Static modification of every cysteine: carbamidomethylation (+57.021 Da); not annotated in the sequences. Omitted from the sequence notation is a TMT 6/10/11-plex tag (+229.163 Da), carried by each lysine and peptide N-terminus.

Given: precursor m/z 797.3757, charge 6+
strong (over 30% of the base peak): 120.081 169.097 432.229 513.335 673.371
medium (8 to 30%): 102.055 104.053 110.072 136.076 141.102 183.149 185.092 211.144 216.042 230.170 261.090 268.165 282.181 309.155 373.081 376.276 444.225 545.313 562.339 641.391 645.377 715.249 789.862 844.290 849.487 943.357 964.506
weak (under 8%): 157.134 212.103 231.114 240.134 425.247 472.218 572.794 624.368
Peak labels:
| m/z | ion |
|---|---|
| 376.276 | y1 +K |
| 513.335 | y2 +H |
| 641.391 | y3 +Q |
| 849.487 | y5 +AH |
| 425.247 | y5 2+ |
| 789.862 | y10 2+ |
| 432.229 | b2 +SD |
| 545.313 | b3 +L |
| 673.371 | b4 +Q |
| 624.368 | y3-NH3 |
| 645.377 | a4 |
| 141.102 | internal AP-CO |
| 169.097 | internal AP |
| 183.149 | internal PL-CO |
| 211.144 | internal PL |
| 212.103 | internal PN |
| 231.114 | internal VM |
| 240.134 | internal APA |
| 261.090 | internal ME |
| 268.165 | internal PAV |
| 282.181 | internal PLA |
| 309.155 | internal PPN |
| 373.081 | internal Y(ph)E |
| 472.218 | internal PPNY |
| 715.249 | internal PPNYY(ph) |
| 844.290 | internal PPNYY(ph)E |
| 102.055 | immonium E |
| 104.053 | immonium M |
| 110.072 | immonium H |
| 120.081 | immonium F |
| 136.076 | immonium Y |
| 216.042 | immonium Y(ph) |
| 230.170 | cleaved tag |
Suggested sequence: SDLQPPNYY(ph)EVMEFDPLAPAVTTEAIY(ph)EEIDAHQHK
ID confidence: 50%
Lower-ranked matches: SDLQPPNY(ph)YEVMEFDPLAPAVTTEAIY(ph)EEIDAHQHK, probability 15%; SDLQPPNYYEVMEFDPLAPAVT(ph)TEAIY(ph)EEIDAHQHK, probability 10%; SDLQPPNYYEVMEFDPLAPAVTT(ph)EAIY(ph)EEIDAHQHK, probability 10%
Protein match: TOM1-like protein 1 (TOM1L1, O75674) | Organism: Homo sapiens

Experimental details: The sample was prepared from Homo sapiens. The sample: material: epithelial cells; health: HER2-positive breast cancer; extract: phosphotyrosine immunoprecipitation and IMAC phosphopeptide enrichment. Digestion enzyme: trypsin. Peptides were fragmented with HCD and the spectra were recorded on Q Exactive.